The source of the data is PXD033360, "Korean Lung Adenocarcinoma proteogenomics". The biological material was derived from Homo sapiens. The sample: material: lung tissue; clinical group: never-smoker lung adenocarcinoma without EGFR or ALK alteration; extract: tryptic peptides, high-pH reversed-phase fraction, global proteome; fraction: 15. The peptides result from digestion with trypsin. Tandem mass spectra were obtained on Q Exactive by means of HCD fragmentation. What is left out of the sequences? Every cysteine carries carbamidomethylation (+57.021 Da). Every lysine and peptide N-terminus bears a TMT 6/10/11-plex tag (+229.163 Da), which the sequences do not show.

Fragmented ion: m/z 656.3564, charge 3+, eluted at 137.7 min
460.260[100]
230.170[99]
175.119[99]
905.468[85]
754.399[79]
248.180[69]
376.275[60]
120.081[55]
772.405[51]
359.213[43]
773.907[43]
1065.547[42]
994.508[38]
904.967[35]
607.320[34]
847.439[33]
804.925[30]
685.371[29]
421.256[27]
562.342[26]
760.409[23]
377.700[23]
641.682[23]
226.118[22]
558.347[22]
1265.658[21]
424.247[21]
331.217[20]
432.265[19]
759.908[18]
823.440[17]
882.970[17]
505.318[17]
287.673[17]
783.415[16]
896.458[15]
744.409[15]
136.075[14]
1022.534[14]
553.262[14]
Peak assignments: 175.119 (y1), 421.256 (y3), 607.320 (y5), 754.399 (y13²⁺), 804.925 (y14²⁺), 359.213 (b1), 460.260 (b2), 685.371 (b4), 772.405 (b5), 773.907 (b12²⁺), 823.440 (b13²⁺), 847.439 (y7-NH3), 994.508 (y8-NH3), 1065.547 (y9-NH3), 1265.658 (y11-NH3), 331.217 (a1), 432.265 (a2), 744.409 (a5), 226.118 (int. PQ), 120.081 (immonium F), 230.170 (intact tag)
Proposed sequence: ETPQSLAFTRGEVFR
Confidence: 0.99
Modifications: only the fixed ones
Chemical formula: C85[13C]4H140N23[15N]O26
Monoisotopic mass: 1966.0475 Da
Share of listed intensity explained: 63%
Bonds covered: 8 of 14
Protein: Tight junction protein 2 (TJP2, Q9UDY2)
Taxon: Homo sapiens
Measured neutral mass: 1966.047 Da